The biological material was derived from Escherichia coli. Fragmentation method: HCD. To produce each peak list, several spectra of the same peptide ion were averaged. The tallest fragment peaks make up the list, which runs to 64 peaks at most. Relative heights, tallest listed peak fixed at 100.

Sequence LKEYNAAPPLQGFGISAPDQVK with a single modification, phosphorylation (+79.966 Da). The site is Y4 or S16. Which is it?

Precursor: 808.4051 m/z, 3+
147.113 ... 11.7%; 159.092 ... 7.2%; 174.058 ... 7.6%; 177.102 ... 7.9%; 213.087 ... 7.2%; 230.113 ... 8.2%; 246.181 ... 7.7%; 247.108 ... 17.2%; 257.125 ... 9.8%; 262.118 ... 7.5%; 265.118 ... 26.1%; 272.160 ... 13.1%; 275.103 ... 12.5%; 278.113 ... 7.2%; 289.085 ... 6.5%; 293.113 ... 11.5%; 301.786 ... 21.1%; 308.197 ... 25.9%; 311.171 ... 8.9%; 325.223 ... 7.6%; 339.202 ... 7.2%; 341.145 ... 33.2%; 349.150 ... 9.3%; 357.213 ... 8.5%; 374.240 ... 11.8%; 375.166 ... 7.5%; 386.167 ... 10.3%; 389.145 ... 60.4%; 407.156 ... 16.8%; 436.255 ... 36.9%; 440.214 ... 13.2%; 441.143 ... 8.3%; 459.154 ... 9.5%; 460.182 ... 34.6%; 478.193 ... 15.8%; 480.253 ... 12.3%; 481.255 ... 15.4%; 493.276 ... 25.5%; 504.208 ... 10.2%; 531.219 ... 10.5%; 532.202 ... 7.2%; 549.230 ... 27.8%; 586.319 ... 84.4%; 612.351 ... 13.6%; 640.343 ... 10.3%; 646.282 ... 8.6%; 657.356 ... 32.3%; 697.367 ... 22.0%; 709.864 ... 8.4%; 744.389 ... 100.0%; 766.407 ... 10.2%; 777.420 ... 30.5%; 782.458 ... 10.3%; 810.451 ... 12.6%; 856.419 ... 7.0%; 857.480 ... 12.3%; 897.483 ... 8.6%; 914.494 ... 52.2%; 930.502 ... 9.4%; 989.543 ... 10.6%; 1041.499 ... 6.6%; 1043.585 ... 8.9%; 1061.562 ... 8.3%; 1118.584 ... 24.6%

y7 at 744.389, y15(2+) at 777.420 and y9 at 914.494 can be matched with the modification on Y4, but not with it on S16. Modified at Y4: LKEY[Phospho]NAAPPLQGFGISAPDQVK.

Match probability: 0.99
Peak annotations: 147.11: y1; 246.18: y2; 374.24: y3; 586.32: y5; 657.36: y6; 744.39: y7; 857.48: y8; 914.49: y9; 1061.56: y10; 1118.58: y11; 777.42: y15(2+); 357.21: y3-NH3; 257.13: int(NAA); 262.12: int(GFG); 272.16: int(ISA); 308.20: int(PPL); 339.20: int(PLQ); 341.15: int(PDQ); 436.26: int(PPLQ); 440.21: int(PDQV); 493.28: int(PPLQG); 640.34: int(PPLQGF)